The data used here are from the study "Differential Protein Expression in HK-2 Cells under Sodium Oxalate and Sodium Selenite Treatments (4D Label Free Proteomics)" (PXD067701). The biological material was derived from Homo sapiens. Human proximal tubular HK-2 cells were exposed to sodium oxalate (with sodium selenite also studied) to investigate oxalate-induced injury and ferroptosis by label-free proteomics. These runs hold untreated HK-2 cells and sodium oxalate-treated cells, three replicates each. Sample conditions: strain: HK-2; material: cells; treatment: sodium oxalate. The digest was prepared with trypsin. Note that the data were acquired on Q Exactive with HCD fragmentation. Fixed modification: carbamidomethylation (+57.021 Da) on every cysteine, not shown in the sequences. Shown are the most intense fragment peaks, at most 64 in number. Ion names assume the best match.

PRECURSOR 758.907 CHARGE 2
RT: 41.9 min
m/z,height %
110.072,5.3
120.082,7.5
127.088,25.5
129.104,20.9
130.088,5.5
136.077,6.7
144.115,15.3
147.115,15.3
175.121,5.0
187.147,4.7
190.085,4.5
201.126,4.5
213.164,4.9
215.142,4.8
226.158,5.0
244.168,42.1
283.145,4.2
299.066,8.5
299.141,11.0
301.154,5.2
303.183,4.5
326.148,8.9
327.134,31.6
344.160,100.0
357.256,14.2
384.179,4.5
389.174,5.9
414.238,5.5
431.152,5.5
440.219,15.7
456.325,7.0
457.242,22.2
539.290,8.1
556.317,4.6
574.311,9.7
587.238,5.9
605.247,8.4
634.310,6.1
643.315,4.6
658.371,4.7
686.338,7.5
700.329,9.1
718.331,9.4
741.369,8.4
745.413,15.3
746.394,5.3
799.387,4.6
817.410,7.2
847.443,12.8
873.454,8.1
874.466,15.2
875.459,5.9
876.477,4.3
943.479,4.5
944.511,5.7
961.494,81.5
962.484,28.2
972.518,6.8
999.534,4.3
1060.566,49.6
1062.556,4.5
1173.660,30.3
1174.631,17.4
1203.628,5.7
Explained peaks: 129.104 y1-H2O, 130.088 y1-NH3, 147.115 y1, 213.164 int(LV), 226.158 y2-H2O, 244.168 y2, 326.148 b3-H2O, 327.134 b3-NH3, 344.160 b3, 357.256 y3, 389.174 int(SSDV), 440.219 b4-NH3, 456.325 y4, 457.242 b4, 539.290 b5-NH3, 556.317 b5, 745.413 y7, 874.466 y8, 943.479 y9-H2O, 961.494 y9, 1060.566 y10, 1173.660 y11
Best candidate: DGK(+43.01)LVSESSDVLPK (85%)
Chemical formula: C64H109N17O25
Calculated monoisotopic mass: 1515.7781 Da
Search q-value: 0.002
From protein: Keratin, type II cytoskeletal 8 (KRT8, P05787)
Organism: Homo sapiens
Observed mass: 1515.799 Da